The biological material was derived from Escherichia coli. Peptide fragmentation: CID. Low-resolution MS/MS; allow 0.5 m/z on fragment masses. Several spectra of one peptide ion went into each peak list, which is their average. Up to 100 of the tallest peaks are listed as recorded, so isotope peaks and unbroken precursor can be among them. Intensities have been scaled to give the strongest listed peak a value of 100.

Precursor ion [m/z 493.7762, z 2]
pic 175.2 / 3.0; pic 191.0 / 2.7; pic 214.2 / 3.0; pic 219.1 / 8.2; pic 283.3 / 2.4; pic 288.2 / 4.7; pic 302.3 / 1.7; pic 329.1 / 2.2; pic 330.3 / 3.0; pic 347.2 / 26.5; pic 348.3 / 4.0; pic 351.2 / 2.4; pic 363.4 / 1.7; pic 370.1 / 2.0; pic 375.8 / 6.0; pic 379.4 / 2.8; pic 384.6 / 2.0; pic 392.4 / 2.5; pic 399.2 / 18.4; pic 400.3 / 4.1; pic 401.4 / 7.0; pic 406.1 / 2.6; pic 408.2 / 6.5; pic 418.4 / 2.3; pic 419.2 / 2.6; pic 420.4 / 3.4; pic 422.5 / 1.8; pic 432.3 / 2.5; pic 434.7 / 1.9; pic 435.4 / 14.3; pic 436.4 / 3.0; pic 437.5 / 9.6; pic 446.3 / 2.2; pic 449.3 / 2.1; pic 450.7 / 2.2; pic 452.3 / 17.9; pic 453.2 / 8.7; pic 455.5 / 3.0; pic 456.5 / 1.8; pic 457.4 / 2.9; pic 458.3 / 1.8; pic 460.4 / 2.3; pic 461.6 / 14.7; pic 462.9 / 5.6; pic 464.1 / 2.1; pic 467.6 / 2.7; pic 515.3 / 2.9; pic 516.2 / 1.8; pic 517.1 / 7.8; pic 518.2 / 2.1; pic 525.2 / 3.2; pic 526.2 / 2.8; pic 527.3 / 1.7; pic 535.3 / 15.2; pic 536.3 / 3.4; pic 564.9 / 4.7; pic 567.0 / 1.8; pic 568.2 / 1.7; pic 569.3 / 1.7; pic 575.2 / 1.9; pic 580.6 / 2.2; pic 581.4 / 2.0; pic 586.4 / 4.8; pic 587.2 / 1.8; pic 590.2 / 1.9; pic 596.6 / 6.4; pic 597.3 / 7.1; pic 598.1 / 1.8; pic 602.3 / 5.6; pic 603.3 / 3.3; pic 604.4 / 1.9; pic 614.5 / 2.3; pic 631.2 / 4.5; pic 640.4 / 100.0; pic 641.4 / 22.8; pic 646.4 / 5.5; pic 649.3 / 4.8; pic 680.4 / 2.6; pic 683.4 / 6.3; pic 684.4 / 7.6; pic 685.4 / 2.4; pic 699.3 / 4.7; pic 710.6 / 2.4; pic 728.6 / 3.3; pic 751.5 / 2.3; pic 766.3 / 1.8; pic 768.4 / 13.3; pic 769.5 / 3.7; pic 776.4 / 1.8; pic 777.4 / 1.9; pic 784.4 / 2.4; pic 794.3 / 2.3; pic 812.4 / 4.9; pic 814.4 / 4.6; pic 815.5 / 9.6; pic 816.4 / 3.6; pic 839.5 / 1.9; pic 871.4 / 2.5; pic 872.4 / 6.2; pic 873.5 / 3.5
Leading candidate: M(ox)AQPAAIIR
Match confidence: confident
PTMs: oxidation on M1
Calculated mass: 985.5379 Da
Share of listed intensity explained: 37%
Bond coverage: 6 of 8
Marked peaks: y1 +R (175.2) | y2 +I (288.2) | y3 +I (401.4) | y6 +PAA (640.4) | y7 +Q (768.4) | b2 +M(ox)A (219.1) | b3 +Q (347.2) | b5 +PA (515.3) | b7 +AI (699.3) | b8 +I (812.4) | y7-NH3 (751.5) | b3-H2O (329.1) | y6 isotope (641.4) | y7 isotope (769.5)